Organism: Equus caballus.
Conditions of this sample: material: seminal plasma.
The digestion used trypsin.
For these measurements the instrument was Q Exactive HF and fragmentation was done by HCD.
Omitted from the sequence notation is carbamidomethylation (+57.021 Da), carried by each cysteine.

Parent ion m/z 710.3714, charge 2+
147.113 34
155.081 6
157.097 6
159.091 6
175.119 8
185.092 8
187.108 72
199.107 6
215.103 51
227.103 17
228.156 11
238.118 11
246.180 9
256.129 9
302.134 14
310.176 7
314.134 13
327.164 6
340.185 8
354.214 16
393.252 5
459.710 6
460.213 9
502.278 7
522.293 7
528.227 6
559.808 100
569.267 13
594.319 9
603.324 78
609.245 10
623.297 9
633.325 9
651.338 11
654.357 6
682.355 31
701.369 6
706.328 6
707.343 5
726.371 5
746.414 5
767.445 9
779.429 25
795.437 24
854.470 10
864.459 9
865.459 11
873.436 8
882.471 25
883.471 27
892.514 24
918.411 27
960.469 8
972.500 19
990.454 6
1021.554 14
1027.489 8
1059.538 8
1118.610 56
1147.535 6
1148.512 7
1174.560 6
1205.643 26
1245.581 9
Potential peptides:
1. DVSPEIKEEFVK, 70%
2. DVSPELKEEFVK, 30%
Fragment matches (top candidate): y9++ 559.808; y10++ 603.324; a2+ 187.108; y9+ 1118.610; b2+ 215.103; y1+ 147.113; y10+ 1205.643; y6+ 779.429; y7+ 892.514; int(PE) 227.103; y8+ 1021.554; b3+ 302.134; int(SPE) 314.134; y5+ 651.338; y2+ 246.180; b6-H2O+ 623.297; y10-H2O++ 594.319; y5-H2O+ 633.325; int(SP) 185.092; int(PEI) 340.185; b9+ 1027.489; y8-H2O++ 502.278; y4+ 522.293; int(PE-CO) 199.107; b10+ 1174.560; int(SP-CO) 157.097; parent-H2O++ 701.369; b5+ 528.227; int(PEIKEE) 726.371; y3+ 393.252